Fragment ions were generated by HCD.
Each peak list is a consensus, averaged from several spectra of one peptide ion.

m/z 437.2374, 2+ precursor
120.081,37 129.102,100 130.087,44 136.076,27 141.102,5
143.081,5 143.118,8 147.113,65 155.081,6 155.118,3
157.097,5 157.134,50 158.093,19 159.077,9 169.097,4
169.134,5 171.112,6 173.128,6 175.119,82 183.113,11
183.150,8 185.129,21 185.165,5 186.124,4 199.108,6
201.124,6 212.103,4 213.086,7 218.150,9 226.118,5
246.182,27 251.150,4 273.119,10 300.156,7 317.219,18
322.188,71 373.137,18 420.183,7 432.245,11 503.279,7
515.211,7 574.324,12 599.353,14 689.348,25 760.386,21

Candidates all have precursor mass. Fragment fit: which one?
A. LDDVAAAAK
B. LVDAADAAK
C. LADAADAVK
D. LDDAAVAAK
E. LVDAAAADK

Answer: C
In terms of matched b and y ions, the counts are 3 for A, 3 for B, 10 for C, 3 for D and 2 for E.

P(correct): 99%
Fragment ions:
mz,ion
147.113,y1
246.182,y2
317.219,y3
432.245,y4
503.279,y5
574.324,y6
689.348,y7
760.386,y8
185.129,b2
300.156,b3
129.102,y1-H2O
130.087,y1-NH3
157.134,a2
373.137,int DAAD